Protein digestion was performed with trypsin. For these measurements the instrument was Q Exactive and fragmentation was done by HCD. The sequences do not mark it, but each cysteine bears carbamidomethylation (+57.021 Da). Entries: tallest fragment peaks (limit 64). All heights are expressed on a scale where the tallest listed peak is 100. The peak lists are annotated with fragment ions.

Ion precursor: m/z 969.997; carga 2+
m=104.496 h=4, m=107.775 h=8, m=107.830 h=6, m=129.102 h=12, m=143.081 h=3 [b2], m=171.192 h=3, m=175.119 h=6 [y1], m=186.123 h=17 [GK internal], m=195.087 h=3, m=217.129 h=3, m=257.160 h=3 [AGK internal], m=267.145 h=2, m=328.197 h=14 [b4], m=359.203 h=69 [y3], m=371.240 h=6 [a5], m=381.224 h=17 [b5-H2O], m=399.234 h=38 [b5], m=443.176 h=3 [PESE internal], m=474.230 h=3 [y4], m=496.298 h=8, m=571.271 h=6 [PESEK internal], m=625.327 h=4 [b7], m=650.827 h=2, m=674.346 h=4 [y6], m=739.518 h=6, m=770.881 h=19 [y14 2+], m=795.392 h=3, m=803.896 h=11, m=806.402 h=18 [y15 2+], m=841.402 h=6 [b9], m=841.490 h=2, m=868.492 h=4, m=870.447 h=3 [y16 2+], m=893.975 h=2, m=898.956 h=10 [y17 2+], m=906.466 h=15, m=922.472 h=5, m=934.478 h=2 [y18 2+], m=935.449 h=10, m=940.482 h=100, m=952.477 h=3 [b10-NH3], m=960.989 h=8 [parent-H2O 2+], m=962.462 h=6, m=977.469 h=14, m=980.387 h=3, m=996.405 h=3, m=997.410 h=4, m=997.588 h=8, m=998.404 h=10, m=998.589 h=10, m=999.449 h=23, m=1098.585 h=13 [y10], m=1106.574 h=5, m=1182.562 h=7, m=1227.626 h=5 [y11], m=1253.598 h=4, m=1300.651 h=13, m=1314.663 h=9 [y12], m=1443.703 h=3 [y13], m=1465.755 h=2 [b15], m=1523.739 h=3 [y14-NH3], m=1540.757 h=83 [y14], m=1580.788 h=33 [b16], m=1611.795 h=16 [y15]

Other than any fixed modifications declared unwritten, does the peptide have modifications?
None.

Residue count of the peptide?
A total of 19 residues.

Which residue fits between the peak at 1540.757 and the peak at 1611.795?
The residue matching the gap of 71.038 is alanine (A), residue mass 71.037.

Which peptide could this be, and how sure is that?
  AAGKAPESEKPAQSLDPSR [high]